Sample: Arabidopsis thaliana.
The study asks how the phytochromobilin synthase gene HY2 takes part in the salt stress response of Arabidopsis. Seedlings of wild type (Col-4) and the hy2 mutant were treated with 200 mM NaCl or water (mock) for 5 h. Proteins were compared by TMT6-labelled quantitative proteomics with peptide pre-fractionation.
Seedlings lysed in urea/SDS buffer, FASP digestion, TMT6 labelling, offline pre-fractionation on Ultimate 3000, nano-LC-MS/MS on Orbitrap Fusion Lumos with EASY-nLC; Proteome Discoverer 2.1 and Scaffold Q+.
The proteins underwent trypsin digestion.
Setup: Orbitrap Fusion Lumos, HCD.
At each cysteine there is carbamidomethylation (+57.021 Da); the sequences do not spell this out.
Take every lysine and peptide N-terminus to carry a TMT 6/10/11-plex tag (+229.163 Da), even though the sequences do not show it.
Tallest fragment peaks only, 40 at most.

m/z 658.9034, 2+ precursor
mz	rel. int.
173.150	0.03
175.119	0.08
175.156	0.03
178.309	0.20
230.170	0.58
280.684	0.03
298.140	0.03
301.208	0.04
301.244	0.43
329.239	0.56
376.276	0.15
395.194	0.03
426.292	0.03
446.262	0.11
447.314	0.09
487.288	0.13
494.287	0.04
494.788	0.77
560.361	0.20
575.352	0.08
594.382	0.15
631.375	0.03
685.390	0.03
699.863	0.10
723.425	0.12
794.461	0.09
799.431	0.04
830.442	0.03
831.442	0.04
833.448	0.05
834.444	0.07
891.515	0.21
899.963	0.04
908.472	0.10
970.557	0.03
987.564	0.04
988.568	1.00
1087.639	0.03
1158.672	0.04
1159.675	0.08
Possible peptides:
1. VPPAEFAK, near certain
Calculated monoisotopic mass: 1315.7906 Da | Share of listed intensity explained: 73% | Bond coverage: 7 of 7 | Source protein: Peptidyl-prolyl cis-trans isomerase (At1g26550, A0A178WE75) | Protein's organism: Arabidopsis thaliana | Neutral mass: 1315.792 Da
Fragment annotation: 230.17 = whole tag, 298.14 = int. PAE, 301.24 = a1, 329.24 = b1, 376.28 = y1, 395.19 = int. PPAE, 426.29 = b2, 446.26 = y6²⁺, 447.31 = y2, 494.79 = y7²⁺, 594.38 = b4, 723.43 = b5, 794.46 = y5, 891.52 = y6, 970.56 = y7-H2O, 988.57 = y7